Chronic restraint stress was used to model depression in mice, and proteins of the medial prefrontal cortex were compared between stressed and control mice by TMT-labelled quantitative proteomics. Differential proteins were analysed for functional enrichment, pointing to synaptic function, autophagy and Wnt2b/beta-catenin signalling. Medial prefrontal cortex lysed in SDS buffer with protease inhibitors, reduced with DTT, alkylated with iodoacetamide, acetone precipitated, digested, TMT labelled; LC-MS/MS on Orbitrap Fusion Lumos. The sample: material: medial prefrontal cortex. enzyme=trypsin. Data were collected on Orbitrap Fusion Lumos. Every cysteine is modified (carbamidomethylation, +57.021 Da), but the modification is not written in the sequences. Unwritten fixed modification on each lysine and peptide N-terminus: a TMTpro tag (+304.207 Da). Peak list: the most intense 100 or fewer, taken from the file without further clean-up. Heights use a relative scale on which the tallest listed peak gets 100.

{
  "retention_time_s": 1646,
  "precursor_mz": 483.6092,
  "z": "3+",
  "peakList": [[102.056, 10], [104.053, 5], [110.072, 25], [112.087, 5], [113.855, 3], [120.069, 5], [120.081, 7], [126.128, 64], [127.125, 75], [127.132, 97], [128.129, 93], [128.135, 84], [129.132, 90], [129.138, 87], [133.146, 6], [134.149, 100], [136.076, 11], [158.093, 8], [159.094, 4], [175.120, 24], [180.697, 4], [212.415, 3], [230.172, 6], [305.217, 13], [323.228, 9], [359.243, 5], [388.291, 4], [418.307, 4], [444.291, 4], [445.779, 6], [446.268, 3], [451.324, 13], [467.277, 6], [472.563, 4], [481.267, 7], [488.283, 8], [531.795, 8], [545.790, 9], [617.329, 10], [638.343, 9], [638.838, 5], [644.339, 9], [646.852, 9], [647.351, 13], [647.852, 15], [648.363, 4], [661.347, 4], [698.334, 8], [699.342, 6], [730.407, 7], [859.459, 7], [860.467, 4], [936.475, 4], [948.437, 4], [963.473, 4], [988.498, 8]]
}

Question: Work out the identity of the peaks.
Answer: 175.120 [y1+], 359.243 [y3+], 488.283 [y4+], 617.329 [y5+], 730.407 [y6+], 859.459 [y7+], 988.498 [y8+], 481.267 [b5++], 545.790 [b6++], 158.093 [y1-NH3+], 102.056 [immonium E], 112.087 [immonium R-NH3], 305.217 [tag ion], 126.128 [reporter ion], 127.125 [reporter ion], 127.132 [reporter ion], 128.129 [reporter ion], 128.135 [reporter ion], 129.132 [reporter ion], 129.138 [reporter ion], 133.146 [reporter ion], 134.149 [reporter ion], 860.467 [y7+ isotope]

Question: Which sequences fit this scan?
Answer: REELEEIAR
Probability: 99%
Alternatives: none found

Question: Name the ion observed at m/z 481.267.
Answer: The identity of the m/z 481.267 peak is b5++: the first 5 residues (REELE), charge 2+.

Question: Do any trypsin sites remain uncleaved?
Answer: After R1; 1 in total.